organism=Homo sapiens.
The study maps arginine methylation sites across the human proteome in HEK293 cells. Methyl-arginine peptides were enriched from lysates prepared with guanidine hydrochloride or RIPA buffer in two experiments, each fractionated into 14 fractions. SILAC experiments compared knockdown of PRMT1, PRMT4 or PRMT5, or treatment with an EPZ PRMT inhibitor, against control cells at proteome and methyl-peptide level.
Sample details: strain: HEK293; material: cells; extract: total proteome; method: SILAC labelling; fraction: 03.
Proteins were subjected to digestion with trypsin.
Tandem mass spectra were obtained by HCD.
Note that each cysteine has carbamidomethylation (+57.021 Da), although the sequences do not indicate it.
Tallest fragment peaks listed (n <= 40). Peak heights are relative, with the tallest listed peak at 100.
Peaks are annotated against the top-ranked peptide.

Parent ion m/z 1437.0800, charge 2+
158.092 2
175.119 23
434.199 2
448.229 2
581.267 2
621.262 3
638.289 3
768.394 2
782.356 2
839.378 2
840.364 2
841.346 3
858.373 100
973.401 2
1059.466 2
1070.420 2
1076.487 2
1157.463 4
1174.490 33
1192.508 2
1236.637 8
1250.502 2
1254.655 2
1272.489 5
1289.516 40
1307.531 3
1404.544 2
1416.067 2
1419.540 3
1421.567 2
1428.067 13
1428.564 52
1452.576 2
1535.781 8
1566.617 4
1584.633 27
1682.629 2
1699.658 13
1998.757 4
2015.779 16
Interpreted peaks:
175.119 y1+ +R
434.199 y4+ +GSD
581.267 y5+ +F
638.289 y6+ +G
858.373 y8+ +GY
973.401 y9+ +D
1250.502 y11+ +YN
1307.531 y12+ +G
1421.567 y13+ +N
1584.633 y14+ +Y
1699.658 y15+ +D
448.229 b4+
782.356 b8+
839.378 b9+ +G
1059.466 b11+ +GY
1174.490 b12+ +D
1289.516 b13+ +D
1452.576 b14+ +Y
1566.617 b15+ +N
2015.779 b19+
158.092 y1-NH3+
621.262 y6-NH3+
840.364 y8-H2O+
841.346 y8-NH3+
1070.420 y10-NH3+
1404.544 y13-NH3+
1682.629 y15-NH3+
1157.463 b12-NH3+
1272.489 b13-NH3+
1998.757 b19-NH3+
1428.067 precursor-H2O++
1428.564 precursor-NH3++
Top hit: RGAYGGGYGGYDDYNGYNDGYGFGSDR
P(correct): 99%
Modifications: none | Calculated mass: 2872.1386 Da | Precursor mass error: +2.4 ppm | Cleavages seen: 15 of 26 | From protein: Heterogeneous nuclear ribonucleoprotein H (HNRNPH1, P31943) | Protein positions: 233-259